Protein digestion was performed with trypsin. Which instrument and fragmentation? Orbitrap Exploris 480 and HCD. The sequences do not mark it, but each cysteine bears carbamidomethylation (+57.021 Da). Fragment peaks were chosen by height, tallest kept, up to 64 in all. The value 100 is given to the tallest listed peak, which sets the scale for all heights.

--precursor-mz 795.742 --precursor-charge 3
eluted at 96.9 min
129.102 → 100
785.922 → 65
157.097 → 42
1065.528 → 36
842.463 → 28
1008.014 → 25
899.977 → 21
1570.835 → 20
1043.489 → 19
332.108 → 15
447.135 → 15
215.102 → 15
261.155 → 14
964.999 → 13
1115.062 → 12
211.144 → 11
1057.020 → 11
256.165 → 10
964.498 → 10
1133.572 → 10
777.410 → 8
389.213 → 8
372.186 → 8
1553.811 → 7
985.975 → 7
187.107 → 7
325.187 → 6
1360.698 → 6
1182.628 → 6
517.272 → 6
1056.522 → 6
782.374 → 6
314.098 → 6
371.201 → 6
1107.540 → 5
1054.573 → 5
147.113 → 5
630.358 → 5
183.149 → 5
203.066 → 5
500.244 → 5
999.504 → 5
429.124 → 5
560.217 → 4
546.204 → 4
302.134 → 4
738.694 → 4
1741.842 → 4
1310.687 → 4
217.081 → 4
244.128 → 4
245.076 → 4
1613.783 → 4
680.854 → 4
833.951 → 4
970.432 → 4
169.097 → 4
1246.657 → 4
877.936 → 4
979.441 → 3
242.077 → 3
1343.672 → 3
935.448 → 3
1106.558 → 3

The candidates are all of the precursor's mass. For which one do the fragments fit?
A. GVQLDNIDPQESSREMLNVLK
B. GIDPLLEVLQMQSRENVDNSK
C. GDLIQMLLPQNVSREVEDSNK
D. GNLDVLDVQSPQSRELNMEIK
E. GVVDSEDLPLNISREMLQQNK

Best fit: E
A count of matched b and y ions gives 3 for A, 1 for B, 2 for C, 1 for D and 19 for E.

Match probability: 0.99
Annotation: 147.113: y(1); 261.155: y(2); 389.213: y(3); 517.272: y(4); 630.358: y(5); 1133.572: y(9); 1246.657: y(10); 1360.698: y(11); 680.854: y(11)^2; 1570.835: y(13); 785.922: y(13)^2; 842.463: y(14)^2; 899.977: y(15)^2; 964.498: y(16)^2; 1008.014: y(17)^2; 1065.528: y(18)^2; 1115.062: y(19)^2; 157.097: b(2); 256.165: b(3); 244.128: y(2)-17; 371.201: y(3)-18; 372.186: y(3)-17; 500.244: y(4)-17; 1343.672: y(11)-17; 1553.811: y(13)-17; 777.410: y(13)-17^2; 833.951: y(14)-17^2; 999.504: y(17)-17^2; 1056.522: y(18)-18^2; 1057.020: y(18)-17^2; 1106.558: y(19)-17^2; 129.102: a(2); 183.149: int(LP-28); 187.107: int(VD-28); 203.066: int(DS); 211.144: int(LP); 215.102: int(VD); 217.081: int(SE); 245.076: int(ED); 302.134: int(VDS); 314.098: int(DSE-18); 325.187: int(PLN); 332.108: int(DSE); 447.135: int(DSED); 964.999: y(16)^2 iso1